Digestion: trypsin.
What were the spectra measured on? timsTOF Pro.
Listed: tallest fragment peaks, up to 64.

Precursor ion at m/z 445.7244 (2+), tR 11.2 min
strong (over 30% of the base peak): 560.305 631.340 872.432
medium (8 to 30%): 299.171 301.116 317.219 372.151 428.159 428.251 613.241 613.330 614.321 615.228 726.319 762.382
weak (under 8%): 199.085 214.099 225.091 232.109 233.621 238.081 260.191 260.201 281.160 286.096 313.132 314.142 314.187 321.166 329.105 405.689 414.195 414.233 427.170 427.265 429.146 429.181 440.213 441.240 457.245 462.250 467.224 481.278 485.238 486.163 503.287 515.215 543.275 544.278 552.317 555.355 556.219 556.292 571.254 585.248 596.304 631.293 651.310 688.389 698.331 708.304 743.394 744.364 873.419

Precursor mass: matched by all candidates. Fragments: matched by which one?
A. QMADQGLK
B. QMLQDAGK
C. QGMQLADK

A, i.e. QMADQGLK.

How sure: confident
Ion assignments: a2 at 232.109 | y2 at 260.201 | QGL internal at 299.171 | DQG internal at 301.116 | b3-18 at 313.132 | y3 at 317.219 | ADQG internal at 372.151 | y4-18 at 427.265 | b4-18 at 428.159 | y4-17 at 428.251 | b4-17 at 429.146 | y5-17 at 543.275 | b5-18 at 556.219 | y5 at 560.305 | b6-18 at 613.241 | y6-18 at 613.330 | y6-17 at 614.321 | y6 at 631.340 | b7-18 at 726.319 | y7-18 at 744.364 | y7 at 762.382